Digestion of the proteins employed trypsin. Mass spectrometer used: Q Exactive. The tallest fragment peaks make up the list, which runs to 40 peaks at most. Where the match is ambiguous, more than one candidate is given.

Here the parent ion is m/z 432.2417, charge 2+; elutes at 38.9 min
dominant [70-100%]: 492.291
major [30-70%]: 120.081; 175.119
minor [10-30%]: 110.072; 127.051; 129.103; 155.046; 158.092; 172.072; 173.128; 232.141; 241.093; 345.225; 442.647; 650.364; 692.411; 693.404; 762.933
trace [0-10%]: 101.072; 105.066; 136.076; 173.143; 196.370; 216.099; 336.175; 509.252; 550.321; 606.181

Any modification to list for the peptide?
The answer is no.

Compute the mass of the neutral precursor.
862.469 Da; that is (m/z − 1.00728) times 2.

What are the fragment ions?
175.119 [y1], 232.141 [y2], 345.225 [y3], 492.291 [y4], 692.411 [y6], 172.072 [b2], 158.092 [y1-NH3], 155.046 [b2-NH3], 241.093 [b3-H2O], 120.081 [imm F]

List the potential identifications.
{"GNSIFIGR": "high, 99%"}

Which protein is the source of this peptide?
BON domain-containing protein (HMPREF9195_01443, A0AA87NQD0, Treponema medium), residues 85 to 92.

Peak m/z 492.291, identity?
Ion y4 is the peak at m/z 492.291: the last 4 residues (FIGR), charge 1+.